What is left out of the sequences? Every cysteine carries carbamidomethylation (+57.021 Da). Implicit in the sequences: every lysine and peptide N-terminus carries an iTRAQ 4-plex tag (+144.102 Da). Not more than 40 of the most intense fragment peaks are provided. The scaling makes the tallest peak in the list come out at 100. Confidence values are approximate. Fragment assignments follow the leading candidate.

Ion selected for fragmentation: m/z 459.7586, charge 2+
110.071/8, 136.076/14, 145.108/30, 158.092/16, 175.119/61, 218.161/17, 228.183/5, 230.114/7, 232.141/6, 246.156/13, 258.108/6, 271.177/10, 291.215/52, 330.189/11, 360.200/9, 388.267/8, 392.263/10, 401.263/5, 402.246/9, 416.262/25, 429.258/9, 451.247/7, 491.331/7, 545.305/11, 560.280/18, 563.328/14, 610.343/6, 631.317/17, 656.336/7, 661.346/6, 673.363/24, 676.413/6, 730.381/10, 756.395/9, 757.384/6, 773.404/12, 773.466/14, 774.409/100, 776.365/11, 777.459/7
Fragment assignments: y1 at 175.119 | y4 at 416.262 | y5 at 545.305 | y6 at 673.363 | b1 at 246.156 | b4 at 560.280 | b5 at 631.317 | y1-NH3 at 158.092 | y2-NH3 at 271.177 | y6-NH3 at 656.336 | a1 at 218.161 | precursor-NH3++ at 451.247 | int. EGA at 258.108 | whole tag at 145.108
Sequences that fit:
#1 TQEGALR	99%
Modifications: only the fixed ones; Theoretical neutral mass: 917.5052 Da; Cleavages seen: 6 of 6; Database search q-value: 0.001; From protein: Dynein regulatory complex subunit 4 (Gas8, Q60779); Residues: 133-139; Order not shown by the fragments: none

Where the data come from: The biological source of the sample is Mus musculus. The sample: material: sperm; itraq mix: Cmtm4 knockout and wild type. The digesting enzyme was trypsin. Mass spectrometer used: Q Exactive.